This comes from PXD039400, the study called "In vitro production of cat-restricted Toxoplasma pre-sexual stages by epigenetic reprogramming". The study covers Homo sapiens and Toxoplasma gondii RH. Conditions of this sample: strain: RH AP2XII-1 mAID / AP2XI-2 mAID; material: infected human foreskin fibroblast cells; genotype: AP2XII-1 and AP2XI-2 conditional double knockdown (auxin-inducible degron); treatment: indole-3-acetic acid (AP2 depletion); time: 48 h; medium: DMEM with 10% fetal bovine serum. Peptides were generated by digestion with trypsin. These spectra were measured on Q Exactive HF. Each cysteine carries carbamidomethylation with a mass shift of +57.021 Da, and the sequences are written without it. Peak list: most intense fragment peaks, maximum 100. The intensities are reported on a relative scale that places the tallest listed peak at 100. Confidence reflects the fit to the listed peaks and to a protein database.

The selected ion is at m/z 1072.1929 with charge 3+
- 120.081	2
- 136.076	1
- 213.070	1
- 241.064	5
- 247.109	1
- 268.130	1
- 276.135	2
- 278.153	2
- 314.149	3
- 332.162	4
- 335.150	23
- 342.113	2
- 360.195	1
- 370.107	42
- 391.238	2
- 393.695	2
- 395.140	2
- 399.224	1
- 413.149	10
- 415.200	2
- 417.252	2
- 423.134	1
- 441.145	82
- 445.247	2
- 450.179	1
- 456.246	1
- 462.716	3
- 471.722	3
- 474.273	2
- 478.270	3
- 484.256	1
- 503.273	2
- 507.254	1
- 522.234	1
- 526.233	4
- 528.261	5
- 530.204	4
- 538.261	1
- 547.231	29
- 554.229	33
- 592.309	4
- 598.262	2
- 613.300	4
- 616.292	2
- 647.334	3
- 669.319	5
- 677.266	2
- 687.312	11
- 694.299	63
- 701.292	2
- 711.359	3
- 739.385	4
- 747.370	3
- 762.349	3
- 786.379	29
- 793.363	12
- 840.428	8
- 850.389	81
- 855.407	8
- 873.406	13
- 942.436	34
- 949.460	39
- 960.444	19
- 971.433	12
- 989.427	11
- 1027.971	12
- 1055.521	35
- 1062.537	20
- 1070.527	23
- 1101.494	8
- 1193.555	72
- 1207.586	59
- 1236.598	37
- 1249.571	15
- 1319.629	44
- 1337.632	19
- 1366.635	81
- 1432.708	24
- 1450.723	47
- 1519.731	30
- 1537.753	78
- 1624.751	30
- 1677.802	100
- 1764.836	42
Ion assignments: 335.150 y2 +CR | 450.179 y3 +D | 547.231 y4 +P | 694.299 y5 +F | 793.363 y6 +V | 850.389 y7 +G | 949.460 y8 +V | 1062.537 y9 +L | 1366.635 y12 +GSC | 1677.802 y15 +PTI | 1764.836 y16 +S | 687.312 b6 | 786.379 b7 +V | 393.695 b7²⁺ | 873.406 b8 +S | 960.444 b9 +S | 1236.598 b11 +LY | 1337.632 b12 +T | 669.319 b12²⁺ | 1450.723 b13 +L | 1537.753 b14 +S | 530.204 y4-NH3 | 677.266 y5-NH3 | 522.234 b5-H2O | 855.407 b8-H2O | 942.436 b9-H2O | 471.722 b9-H2O²⁺ | 1055.521 b10-H2O | 528.261 b10-H2O²⁺ | 1319.629 b12-H2O | 1432.708 b13-H2O | 1519.731 b14-H2O | 399.224 internal TLSP | 456.246 internal PTIGS | 120.081 immonium F | 136.076 immonium Y
Hits:
1. HLDSSFVSSLYTLSPTIGSCLVGVFPDCR, very strong
Monoisotopic mass: 3213.5475 Da | Error: +2.9 ppm | Bonds covered: 17 of 28 | Protein's organism: Toxoplasma gondii | Order not shown by the fragments: H1-F6, L10-Y11, P15-I17, G18-C20, C28-R29